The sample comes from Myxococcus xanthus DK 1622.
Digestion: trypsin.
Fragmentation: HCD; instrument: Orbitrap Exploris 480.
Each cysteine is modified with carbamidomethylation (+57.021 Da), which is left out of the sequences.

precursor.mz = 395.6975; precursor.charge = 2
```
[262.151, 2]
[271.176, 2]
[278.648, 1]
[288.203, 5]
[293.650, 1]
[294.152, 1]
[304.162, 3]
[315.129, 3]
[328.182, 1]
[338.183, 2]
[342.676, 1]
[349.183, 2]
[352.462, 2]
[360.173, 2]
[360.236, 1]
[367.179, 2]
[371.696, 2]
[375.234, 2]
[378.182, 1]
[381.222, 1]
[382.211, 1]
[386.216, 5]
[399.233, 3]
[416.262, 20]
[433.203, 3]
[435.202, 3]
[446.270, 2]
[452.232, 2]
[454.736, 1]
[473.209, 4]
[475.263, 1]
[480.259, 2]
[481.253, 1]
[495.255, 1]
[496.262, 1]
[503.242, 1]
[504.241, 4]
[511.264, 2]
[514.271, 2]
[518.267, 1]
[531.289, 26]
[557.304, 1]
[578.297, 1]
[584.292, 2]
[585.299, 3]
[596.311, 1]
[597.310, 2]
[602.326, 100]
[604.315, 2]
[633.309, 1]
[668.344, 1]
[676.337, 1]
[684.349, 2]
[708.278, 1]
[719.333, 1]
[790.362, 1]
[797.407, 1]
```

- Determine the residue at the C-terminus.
  R (arginine).

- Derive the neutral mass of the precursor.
  M = (m/z − 1.00728) × 2 = 789.380 Da.

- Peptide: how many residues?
  A total of 7 residues.

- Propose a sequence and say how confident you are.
  GMADQLR (secure)

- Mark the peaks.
  271.176 is y2-NH3+ | 288.203 is y2+ | 315.129 is internal ADQ | 399.233 is y3-NH3+ | 416.262 is y3+ | 514.271 is y4-NH3+ | 531.289 is y4+ | 585.299 is y5-NH3+ | 602.326 is y5+

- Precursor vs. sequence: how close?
  The expected m/z is 395.6974, making the error +0.2 ppm.

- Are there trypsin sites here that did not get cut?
  None.